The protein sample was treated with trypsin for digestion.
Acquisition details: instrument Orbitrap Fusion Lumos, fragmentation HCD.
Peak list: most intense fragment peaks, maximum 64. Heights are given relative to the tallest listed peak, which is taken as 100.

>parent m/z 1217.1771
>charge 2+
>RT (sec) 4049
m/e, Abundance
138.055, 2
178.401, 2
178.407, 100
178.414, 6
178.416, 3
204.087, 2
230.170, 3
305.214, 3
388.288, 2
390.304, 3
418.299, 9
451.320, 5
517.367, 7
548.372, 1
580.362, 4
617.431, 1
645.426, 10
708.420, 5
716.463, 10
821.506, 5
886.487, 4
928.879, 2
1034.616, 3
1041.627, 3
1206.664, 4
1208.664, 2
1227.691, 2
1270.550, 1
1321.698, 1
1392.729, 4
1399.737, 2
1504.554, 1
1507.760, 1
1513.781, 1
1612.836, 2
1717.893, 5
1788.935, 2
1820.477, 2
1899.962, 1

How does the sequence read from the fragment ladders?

The precursor has m/z 1217.1771 and charge 2+, which gives a neutral mass of 2432.340 Da.

Starting from water plus a proton (19.018), the y series reads from the C-terminus:
y1 451.320: +432.302 = K(+304.21)
y2 580.362: +129.042 = E
y3 708.420: +128.058 = Q
y4 821.506: +113.086 = L/I
y6 1034.616: +213.110 = a gap (could be G + R, or N + V, in either order)
y8 1206.664: +172.048 = a gap (could be D + G, in either order)
y9 1321.698: +115.034 = D
y10 1392.729: +71.031 = A
y11 1507.760: +115.031 = D
y13 1717.893: +210.133 = a gap (could be L/I + P, in either order)
y14 1788.935: +71.042 = A
Going from the last y ion to the whole peptide (MH+): 644.41 = residues not identified by this step

The b series is read from the N-terminus and starts from a proton (1.007):
b1 418.299: +417.292 = L/I with the terminal +304.21
b2 517.367: +99.068 = V
b3 645.426: +128.059 = Q
b4 716.463: +71.037 = A
b(n) 1041.627: +325.164 = residues not identified by this step
b(n) 1227.691: +186.064 = a gap (could be W, or A + D, or E + G, in either order)
b(n) 1399.737: +172.046 = a gap (could be D + G, in either order)
b(n) 1513.781: +114.044 = N
b(n) 1612.836: +99.055 = V

That gives (tmtpro)-LVQA{210.133}DAD{172.046}NVLQEK(tmtpro); these steps do not settle the rest. Read L as L or I.

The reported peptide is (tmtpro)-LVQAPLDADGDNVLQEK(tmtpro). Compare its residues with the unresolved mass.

The gap of 210.133 is PL, calculated 210.137.
The gap of 172.046 is GD, calculated 172.048.
Calculated mass 2432.341 Da; observed 2432.340 Da.

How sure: 99%
Peak annotations: {"tag ion": 305.21, "a1": 390.30, "b1": 418.30, "y1": 451.32, "b2": 517.37, "y2": 580.36, "a3": 617.43, "b3": 645.43, "y3": 708.42, "b4": 716.46, "y4": 821.51, "y6": 1034.62, "b7": 1041.63, "y8": 1206.66, "parent-17^2+": 1208.66, "b9": 1227.69, "y9": 1321.70, "y10": 1392.73, "b11": 1399.74, "y11": 1507.76, "b12": 1513.78, "b13": 1612.84, "y13": 1717.89, "y14": 1788.94, "y15-17": 1899.96}